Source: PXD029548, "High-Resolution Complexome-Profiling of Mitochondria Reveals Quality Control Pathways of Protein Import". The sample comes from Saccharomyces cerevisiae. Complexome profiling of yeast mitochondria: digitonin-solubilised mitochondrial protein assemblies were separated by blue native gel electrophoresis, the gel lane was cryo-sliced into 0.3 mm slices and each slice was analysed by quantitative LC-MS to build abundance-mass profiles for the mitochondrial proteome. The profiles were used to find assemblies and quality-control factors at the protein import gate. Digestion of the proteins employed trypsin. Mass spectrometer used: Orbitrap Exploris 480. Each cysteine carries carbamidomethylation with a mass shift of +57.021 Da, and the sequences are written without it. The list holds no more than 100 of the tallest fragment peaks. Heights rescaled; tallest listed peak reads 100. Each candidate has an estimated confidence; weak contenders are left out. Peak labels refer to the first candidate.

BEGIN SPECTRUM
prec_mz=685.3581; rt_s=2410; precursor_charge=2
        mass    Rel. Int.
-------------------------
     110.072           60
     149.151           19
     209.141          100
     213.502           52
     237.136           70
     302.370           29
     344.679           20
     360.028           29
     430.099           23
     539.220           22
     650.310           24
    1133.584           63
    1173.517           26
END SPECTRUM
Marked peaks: 110.072 immonium H | 209.141 a2 | 237.136 b2 | 650.310 y6 | 1133.584 y10
Top hit: HVEQLLNSSNTK 60%
Neutral mass: 1368.702 Da